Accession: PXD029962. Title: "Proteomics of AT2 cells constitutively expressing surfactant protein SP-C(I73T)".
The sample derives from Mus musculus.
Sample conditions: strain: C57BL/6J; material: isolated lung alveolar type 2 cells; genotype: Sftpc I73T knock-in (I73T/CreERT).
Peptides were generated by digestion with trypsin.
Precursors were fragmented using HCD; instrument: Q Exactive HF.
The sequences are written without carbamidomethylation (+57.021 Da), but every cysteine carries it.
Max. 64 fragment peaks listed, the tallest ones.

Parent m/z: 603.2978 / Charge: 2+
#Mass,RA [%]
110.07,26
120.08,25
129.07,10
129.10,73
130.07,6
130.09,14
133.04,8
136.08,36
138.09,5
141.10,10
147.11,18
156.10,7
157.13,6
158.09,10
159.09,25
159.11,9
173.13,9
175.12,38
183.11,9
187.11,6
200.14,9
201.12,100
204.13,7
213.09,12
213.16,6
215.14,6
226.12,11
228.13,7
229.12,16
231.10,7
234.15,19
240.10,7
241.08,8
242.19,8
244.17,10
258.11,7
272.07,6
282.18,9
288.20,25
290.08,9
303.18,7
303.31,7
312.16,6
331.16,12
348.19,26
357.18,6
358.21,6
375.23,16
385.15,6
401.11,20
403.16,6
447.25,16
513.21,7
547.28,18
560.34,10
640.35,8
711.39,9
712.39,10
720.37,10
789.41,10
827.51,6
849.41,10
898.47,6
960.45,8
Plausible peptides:
#1 DLQECLVNSK (prob. 99%)
Formula: C49H84N14O19S
Precursor error: +4.4 ppm
Explained intensity: 40%
Backbone bonds with an ion: 8 of 9
Organism: Mus musculus
Neutral mass: 1204.581 Da
Annotation:
129.10	y1-H2O
130.09	y1-NH3
133.04	imm C(cam)
147.11	y1
201.12	a2
229.12	b2
234.15	y2
331.16	y3-NH3
348.19	y3
357.18	b3
385.15	ECL-H2O internal
403.16	ECL internal
447.25	y4
560.34	y5
720.37	y6
849.41	y7
960.45	y8-NH3